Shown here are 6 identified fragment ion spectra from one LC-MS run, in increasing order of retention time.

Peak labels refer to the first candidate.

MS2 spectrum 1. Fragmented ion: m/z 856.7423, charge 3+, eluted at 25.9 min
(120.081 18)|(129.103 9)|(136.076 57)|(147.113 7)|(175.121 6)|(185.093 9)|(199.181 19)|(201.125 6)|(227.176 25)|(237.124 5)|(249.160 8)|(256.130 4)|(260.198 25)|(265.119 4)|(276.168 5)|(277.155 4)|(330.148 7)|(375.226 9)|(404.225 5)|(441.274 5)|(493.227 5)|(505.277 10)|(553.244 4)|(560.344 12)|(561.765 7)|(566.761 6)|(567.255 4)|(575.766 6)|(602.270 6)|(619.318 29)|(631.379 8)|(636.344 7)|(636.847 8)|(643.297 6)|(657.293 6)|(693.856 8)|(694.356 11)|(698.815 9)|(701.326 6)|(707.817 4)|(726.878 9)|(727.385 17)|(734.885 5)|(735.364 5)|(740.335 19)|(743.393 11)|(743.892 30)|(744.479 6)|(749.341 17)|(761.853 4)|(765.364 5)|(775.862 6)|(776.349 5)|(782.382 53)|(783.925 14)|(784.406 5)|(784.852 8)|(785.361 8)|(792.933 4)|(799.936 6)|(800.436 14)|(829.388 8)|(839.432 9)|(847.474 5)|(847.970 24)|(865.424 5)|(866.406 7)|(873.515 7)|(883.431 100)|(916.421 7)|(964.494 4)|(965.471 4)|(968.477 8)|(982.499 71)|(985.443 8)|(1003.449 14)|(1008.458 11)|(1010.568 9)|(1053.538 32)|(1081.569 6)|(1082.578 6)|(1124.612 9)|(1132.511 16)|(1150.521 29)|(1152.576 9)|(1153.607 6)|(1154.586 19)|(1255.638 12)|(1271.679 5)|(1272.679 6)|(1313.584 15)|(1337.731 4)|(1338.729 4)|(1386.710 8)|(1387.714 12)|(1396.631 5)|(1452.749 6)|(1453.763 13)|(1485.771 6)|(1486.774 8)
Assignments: [(175.121, "y1"), (276.168, "y2"), (404.225, "y3"), (505.277, "y4"), (619.318, "y5"), (782.382, "y6"), (883.431, "y7"), (982.499, "y8"), (1053.538, "y9"), (1154.586, "y10"), (1255.638, "y11"), (277.155, "b2"), (701.326, "b6"), (829.388, "b7"), (916.421, "b8"), (1003.449, "b9"), (1150.521, "b10"), (575.766, "b10(2+)"), (1313.584, "b11"), (657.293, "b11(2+)"), (707.817, "b12(2+)"), (865.424, "y7-H2O"), (866.406, "y7-NH3"), (964.494, "y8-H2O"), (965.471, "y8-NH3"), (985.443, "b9-H2O"), (493.227, "b9-H2O(2+)"), (1132.511, "b10-H2O"), (566.761, "b10-H2O(2+)"), (567.255, "b10-NH3(2+)"), (1396.631, "b12-H2O"), (698.815, "b12-H2O(2+)"), (749.341, "b13-H2O(2+)"), (784.852, "b14-H2O(2+)"), (249.160, "a2"), (201.125, "internal-LS"), (237.124, "internal-YT-CO"), (265.119, "internal-YT"), (120.081, "immonium F"), (136.076, "immonium Y"), (785.361, "b14-H2O(2+) isotope")]
Best candidate: YLSAHEQSSFYTTAVTYNTQTR
Probability correct: 99%
PTMs: none | Share of listed intensity explained: 55%
Probable second peptide in the scan: ILVDFNHELAGKDLK (2+, m/z 856.48): y1 147.113, b2 227.176, y2 260.198, y3 375.226, b4 441.274, y5 560.344, y6 631.379, y9 1010.568, b9 1081.569, y10 1124.612, y11 1271.679, b12 1337.731, y12 1386.710, b13 1452.749, y13 1485.771

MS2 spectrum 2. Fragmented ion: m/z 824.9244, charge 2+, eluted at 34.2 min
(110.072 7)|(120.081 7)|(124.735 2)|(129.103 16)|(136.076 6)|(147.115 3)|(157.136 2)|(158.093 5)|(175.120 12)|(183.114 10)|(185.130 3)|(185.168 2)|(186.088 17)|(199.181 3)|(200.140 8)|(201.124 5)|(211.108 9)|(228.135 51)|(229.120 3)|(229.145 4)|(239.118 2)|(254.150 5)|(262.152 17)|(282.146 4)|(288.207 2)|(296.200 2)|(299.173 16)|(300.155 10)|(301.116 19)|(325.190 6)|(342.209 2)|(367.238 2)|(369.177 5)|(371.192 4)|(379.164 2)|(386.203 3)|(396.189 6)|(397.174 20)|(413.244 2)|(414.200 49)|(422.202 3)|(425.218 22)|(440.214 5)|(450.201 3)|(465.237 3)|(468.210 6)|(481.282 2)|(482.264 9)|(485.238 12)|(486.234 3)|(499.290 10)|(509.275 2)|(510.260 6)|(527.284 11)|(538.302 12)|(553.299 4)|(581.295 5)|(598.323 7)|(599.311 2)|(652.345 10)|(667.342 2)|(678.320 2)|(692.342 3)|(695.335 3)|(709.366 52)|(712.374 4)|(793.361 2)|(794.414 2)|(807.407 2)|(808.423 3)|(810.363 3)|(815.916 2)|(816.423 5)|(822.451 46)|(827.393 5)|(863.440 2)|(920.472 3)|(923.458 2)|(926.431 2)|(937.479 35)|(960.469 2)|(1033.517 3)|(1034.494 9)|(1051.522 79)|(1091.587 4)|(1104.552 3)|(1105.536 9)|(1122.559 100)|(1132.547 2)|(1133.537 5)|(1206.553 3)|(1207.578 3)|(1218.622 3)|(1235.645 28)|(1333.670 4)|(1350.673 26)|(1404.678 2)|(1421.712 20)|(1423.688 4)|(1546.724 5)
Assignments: [(175.120, "y1"), (262.152, "y2"), (425.218, "y3"), (538.302, "y4"), (652.345, "y5"), (709.366, "y6"), (822.451, "y7"), (937.479, "y8"), (1051.522, "y9"), (1122.559, "y10"), (1235.645, "y11"), (1350.673, "y12"), (1421.712, "y13"), (228.135, "b2"), (299.173, "b3"), (414.200, "b4"), (527.284, "b5"), (598.323, "b6"), (827.393, "b8"), (158.093, "y1-NH3"), (692.342, "y6-NH3"), (1033.517, "y9-H2O"), (1034.494, "y9-NH3"), (1104.552, "y10-H2O"), (1105.536, "y10-NH3"), (1218.622, "y11-NH3"), (1404.678, "y13-NH3"), (211.108, "b2-NH3"), (282.146, "b3-NH3"), (396.189, "b4-H2O"), (397.174, "b4-NH3"), (509.275, "b5-H2O"), (510.260, "b5-NH3"), (581.295, "b6-NH3"), (695.335, "b7-NH3"), (810.363, "b8-NH3"), (923.458, "b9-NH3"), (200.140, "a2"), (386.203, "a4"), (499.290, "a5"), (815.916, "precursor-H2O(2+)"), (157.136, "internal-LA-CO"), (185.130, "internal-LA"), (186.088, "internal-NA"), (201.124, "internal-DL-CO"), (229.120, "internal-DL"), (300.155, "internal-ADL"), (301.116, "internal-NAD"), (371.192, "internal-ADLA"), (136.076, "immonium Y"), (816.423, "precursor-H2O(2+) isotope")]
Best candidate: LNADLANDLGNLYSR
Probability correct: 95%
PTMs: none | Share of listed intensity explained: 81%

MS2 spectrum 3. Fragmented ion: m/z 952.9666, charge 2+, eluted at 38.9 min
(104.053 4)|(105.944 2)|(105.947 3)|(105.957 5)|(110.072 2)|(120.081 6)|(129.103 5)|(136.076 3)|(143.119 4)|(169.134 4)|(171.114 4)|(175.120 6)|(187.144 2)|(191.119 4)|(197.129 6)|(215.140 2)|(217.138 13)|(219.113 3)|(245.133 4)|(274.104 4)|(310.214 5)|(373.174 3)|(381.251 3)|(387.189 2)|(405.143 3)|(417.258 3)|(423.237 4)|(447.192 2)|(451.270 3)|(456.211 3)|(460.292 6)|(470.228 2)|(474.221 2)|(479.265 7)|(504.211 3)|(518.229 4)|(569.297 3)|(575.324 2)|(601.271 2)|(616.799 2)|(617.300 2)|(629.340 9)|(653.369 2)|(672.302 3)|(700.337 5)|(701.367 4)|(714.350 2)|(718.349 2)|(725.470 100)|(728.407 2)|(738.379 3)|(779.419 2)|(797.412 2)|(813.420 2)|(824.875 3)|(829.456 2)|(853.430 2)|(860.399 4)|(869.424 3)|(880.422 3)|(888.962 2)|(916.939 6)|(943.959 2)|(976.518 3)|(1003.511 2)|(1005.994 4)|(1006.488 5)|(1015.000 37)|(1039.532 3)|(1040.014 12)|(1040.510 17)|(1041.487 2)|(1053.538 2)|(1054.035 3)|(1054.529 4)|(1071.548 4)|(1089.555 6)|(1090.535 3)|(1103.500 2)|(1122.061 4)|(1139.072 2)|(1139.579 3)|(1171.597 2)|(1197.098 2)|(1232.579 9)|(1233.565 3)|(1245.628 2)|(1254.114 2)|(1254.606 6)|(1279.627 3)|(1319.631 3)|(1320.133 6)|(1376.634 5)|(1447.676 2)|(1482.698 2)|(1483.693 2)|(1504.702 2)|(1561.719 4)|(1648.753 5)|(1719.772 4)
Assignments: [(175.120, "y1"), (423.237, "y3"), (1245.628, "y11"), (701.367, "y12(2+)"), (1482.698, "b13"), (456.211, "y8-NH3(2+)"), (943.959, "precursor-H2O(2+)"), (104.053, "immonium M"), (120.081, "immonium F"), (136.076, "immonium Y"), (1483.693, "b13 isotope")]
Best candidate: AWMDRFVAAGYVDTFR
Probability correct: 90%
PTMs: none | Share of listed intensity explained: 8%
Probable second peptide in the scan: AVEPGPGGLPPFTNDAMIDFTVPDNRK (3+, m/z 952.48): b2 171.114, y3 417.258, y5 629.340, y6 728.407, y7 829.456, y8 976.518

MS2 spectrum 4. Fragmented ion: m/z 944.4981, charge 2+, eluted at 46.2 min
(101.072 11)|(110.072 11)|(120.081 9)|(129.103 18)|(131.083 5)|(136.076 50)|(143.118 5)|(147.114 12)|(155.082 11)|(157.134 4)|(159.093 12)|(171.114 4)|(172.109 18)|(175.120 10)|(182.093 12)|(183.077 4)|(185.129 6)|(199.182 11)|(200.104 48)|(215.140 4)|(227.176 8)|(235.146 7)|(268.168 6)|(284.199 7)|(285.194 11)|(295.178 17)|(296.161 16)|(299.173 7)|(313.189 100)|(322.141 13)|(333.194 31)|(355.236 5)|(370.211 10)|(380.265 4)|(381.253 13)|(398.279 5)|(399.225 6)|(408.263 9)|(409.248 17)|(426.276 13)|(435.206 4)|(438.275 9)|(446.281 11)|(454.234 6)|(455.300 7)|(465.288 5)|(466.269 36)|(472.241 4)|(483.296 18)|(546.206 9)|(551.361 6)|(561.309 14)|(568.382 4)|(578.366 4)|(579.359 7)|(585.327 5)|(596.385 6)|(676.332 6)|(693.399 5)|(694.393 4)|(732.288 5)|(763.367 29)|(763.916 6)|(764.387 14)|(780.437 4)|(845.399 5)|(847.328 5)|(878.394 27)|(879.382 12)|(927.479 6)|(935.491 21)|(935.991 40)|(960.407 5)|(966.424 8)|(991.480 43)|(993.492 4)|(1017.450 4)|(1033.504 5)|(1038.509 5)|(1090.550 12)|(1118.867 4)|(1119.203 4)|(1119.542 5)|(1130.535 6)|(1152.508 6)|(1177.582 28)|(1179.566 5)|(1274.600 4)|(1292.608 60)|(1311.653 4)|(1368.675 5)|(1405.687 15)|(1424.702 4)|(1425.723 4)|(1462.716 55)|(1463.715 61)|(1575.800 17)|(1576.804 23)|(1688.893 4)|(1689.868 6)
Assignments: [(147.114, "y1"), (333.194, "y2"), (446.281, "y3"), (561.309, "y4"), (676.332, "y5"), (763.367, "y6"), (878.394, "y7"), (991.480, "y8"), (1090.550, "y9"), (1177.582, "y10"), (1292.608, "y11"), (1405.687, "y12"), (1462.716, "y13"), (1575.800, "y14"), (1688.893, "y15"), (200.104, "b2"), (313.189, "b3"), (426.276, "b4"), (483.296, "b5"), (596.385, "b6"), (129.103, "y1-H2O"), (1274.600, "y11-H2O"), (182.093, "b2-H2O"), (183.077, "b2-NH3"), (295.178, "b3-H2O"), (296.161, "b3-NH3"), (408.263, "b4-H2O"), (409.248, "b4-NH3"), (465.288, "b5-H2O"), (466.269, "b5-NH3"), (578.366, "b6-H2O"), (579.359, "b6-NH3"), (693.399, "b7-H2O"), (780.437, "b8-H2O"), (1424.702, "b14-H2O"), (101.072, "a1"), (172.109, "a2"), (285.194, "a3"), (398.279, "a4"), (455.300, "a5"), (568.382, "a6"), (935.491, "precursor-H2O(2+)"), (143.118, "internal-LG-CO"), (157.134, "internal-AL-CO"), (171.114, "internal-LG"), (185.129, "internal-AL"), (199.182, "internal-LL-CO"), (227.176, "internal-LL"), (284.199, "internal-LLG"), (355.236, "internal-ALLG"), (399.225, "internal-LGID"), (159.093, "immonium W"), (935.991, "precursor-H2O(2+) isotope"), (1463.715, "y13 isotope"), (1576.804, "y14 isotope")]
Best candidate: QALLGIDSVLDSDDIWK
Probability correct: 99%
PTMs: none | Share of listed intensity explained: 74%
Probable second peptide in the scan: SAYVNQYDVLEGIKEGGTFVLNSHWTSVEDMER (4+, m/z 944.21): y1 175.120, b3 322.141, y3 435.206, y8 966.424, y9 1152.508

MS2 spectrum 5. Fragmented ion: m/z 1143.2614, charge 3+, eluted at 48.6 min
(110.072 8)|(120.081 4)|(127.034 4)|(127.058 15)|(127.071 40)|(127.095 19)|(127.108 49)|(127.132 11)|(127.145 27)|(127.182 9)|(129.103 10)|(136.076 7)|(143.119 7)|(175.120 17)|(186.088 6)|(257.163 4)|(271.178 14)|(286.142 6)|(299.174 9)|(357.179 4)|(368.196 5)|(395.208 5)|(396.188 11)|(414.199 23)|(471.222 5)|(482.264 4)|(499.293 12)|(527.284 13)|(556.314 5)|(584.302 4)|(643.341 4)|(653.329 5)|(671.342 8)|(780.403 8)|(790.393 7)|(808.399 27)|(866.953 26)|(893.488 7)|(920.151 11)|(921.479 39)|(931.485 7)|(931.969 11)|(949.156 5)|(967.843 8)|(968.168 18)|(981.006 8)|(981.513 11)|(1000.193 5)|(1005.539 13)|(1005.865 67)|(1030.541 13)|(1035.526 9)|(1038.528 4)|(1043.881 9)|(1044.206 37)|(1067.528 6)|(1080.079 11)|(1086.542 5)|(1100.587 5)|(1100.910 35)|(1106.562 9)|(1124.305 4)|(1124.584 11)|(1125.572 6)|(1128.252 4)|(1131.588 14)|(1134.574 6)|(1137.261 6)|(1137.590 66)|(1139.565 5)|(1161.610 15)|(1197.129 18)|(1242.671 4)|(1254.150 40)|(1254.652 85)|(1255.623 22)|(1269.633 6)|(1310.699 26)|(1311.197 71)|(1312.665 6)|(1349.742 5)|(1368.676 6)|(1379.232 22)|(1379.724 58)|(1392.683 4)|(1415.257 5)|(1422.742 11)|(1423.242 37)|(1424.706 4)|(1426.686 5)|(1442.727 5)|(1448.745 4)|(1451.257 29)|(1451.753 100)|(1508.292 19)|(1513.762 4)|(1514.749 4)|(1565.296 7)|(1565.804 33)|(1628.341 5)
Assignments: [(175.120, "y1"), (866.953, "y15(2+)"), (931.485, "y16(2+)"), (981.006, "y17(2+)"), (1030.541, "y18(2+)"), (1080.079, "y19(2+)"), (1161.610, "y20(2+)"), (1197.129, "y21(2+)"), (1310.699, "y23(2+)"), (1379.232, "y24(2+)"), (1422.742, "y25(2+)"), (1451.257, "y26(2+)"), (1565.296, "y28(2+)"), (186.088, "b3"), (299.174, "b4"), (414.199, "b5"), (527.284, "b6"), (584.302, "b7"), (671.342, "b8"), (808.399, "b9"), (921.479, "b10"), (1035.526, "b11"), (1106.562, "b12"), (1269.633, "b13"), (1368.676, "b14"), (1254.150, "b24(2+)"), (1513.762, "b29(2+)"), (257.163, "y2-NH3"), (1442.727, "y26-NH3(2+)"), (396.188, "b5-H2O"), (653.329, "b8-H2O"), (790.393, "b9-H2O"), (271.178, "a4"), (499.293, "a6"), (556.314, "a7"), (643.341, "a8"), (780.403, "a9"), (893.488, "a10"), (1137.261, "precursor-H2O(3+)"), (1137.590, "precursor-NH3(3+)"), (286.142, "internal-GID"), (357.179, "internal-AGID"), (395.208, "internal-LGSH"), (110.072, "immonium H"), (136.076, "immonium Y"), (981.513, "y17(2+) isotope"), (1254.652, "b24(2+) isotope"), (1311.197, "y23(2+) isotope"), (1379.724, "y24(2+) isotope"), (1423.242, "y25(2+) isotope")]
Best candidate: GAGIDLGSHLNAYVVVEGLVREQEGSMLMQVR
Probability correct: 99%
PTMs: none | Share of listed intensity explained: 54%

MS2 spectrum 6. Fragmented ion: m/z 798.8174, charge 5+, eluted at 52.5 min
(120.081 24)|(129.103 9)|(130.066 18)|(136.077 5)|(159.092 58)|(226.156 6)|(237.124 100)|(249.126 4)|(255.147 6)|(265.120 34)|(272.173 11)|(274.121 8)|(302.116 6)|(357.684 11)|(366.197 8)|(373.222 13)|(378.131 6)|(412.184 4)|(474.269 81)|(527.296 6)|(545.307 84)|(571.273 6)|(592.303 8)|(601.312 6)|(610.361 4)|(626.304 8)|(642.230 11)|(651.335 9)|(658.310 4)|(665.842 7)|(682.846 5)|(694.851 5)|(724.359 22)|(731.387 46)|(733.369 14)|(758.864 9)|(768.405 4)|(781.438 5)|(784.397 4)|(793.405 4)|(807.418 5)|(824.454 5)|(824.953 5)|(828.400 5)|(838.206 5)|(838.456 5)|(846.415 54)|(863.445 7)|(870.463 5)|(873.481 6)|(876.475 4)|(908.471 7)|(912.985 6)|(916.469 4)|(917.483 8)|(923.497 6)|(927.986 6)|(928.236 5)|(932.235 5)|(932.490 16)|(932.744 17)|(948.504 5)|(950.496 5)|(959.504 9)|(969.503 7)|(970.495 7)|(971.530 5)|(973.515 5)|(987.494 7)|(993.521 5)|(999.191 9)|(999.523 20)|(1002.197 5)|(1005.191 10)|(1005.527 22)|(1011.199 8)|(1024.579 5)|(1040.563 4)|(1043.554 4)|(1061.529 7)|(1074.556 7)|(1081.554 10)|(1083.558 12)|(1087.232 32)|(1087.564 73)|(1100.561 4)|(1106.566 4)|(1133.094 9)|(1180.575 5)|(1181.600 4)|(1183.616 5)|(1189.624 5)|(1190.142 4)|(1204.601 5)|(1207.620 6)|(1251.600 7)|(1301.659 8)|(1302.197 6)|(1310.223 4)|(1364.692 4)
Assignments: [(272.173, "y2"), (373.222, "y3"), (474.269, "y4"), (545.307, "y5"), (731.387, "y6"), (366.197, "y6(2+)"), (846.415, "y7"), (959.504, "y8"), (1204.601, "y11"), (1301.659, "y12"), (651.335, "y12(2+)"), (694.851, "y13(2+)"), (969.503, "y19(2+)"), (1083.558, "y21(2+)"), (1133.094, "y22(2+)"), (1189.624, "y23(2+)"), (265.120, "b2"), (412.184, "b3"), (1180.575, "b10"), (1251.600, "b11"), (626.304, "b11(2+)"), (1364.692, "b12"), (682.846, "b12(2+)"), (733.369, "b13(2+)"), (863.445, "b15(2+)"), (912.985, "b16(2+)"), (970.495, "b17(2+)"), (1011.199, "b29(3+)"), (1087.232, "b31(3+)"), (255.147, "y2-NH3"), (527.296, "y5-H2O"), (357.684, "y6-NH3(2+)"), (828.400, "y7-H2O"), (1074.556, "y21-H2O(2+)"), (724.359, "b13-H2O(2+)"), (237.124, "a2"), (226.156, "internal-PK"), (249.126, "internal-TF"), (274.121, "internal-DW-CO"), (302.116, "internal-DW"), (378.131, "internal-FDD"), (571.273, "internal-PSGTID"), (610.361, "internal-PKAIEA"), (120.081, "immonium F"), (136.077, "immonium Y"), (159.092, "immonium W"), (1087.564, "b31(3+) isotope")]
Best candidate: TYFDDPKAIEALTFLVDLAGKHGVSPSGTIDWATTPR
Probability correct: 99%
PTMs: none | Share of listed intensity explained: 70%

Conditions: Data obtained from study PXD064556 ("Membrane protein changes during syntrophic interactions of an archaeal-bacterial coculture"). The study's record names Nitratidesulfovibrio vulgaris str. Hildenborough and Methanococcus maripaludis S2. Recorded for this sample: material: whole cells; medium: CCMA medium, anaerobic, 37 °C; time: stationary phase. Protein digestion was performed with trypsin. For these measurements the instrument was Orbitrap Exploris 480 and fragmentation was done by HCD.